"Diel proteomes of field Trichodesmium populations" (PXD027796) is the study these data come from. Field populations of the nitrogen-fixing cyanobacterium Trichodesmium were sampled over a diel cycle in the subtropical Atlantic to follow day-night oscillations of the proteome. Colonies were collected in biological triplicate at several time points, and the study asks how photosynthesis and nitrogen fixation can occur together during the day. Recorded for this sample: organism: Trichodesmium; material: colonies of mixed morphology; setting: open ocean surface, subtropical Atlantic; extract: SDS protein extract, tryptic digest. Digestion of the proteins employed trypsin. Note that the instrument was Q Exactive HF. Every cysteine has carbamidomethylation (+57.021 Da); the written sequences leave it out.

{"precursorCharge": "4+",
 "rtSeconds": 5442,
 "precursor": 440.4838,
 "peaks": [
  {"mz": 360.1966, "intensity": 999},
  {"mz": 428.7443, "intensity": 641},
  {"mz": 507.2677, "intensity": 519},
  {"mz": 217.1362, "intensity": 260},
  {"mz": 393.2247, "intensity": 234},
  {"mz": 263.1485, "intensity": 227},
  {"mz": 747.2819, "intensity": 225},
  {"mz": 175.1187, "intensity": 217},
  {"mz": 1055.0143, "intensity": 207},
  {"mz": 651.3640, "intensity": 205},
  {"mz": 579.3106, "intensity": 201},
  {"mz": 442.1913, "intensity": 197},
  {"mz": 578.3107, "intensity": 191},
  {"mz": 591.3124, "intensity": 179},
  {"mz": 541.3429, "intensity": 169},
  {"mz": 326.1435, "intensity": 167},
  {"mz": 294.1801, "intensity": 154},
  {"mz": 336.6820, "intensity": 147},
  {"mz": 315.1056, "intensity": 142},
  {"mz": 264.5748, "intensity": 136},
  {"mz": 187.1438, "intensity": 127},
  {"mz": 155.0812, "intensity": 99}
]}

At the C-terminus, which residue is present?
Arginine, R.

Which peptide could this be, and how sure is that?
RRPDFIAPGGNAFGQR - confident

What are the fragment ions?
{"y1": 175.1187, "y3": 360.1966, "y4": 507.2677, "y5": 578.3107, "b4(2+)": 263.1485, "b5(2+)": 336.6820, "b6(2+)": 393.2247, "b7(2+)": 428.7443, "b11(2+)": 591.3124, "int PG": 155.0812, "int PGGN": 326.1435}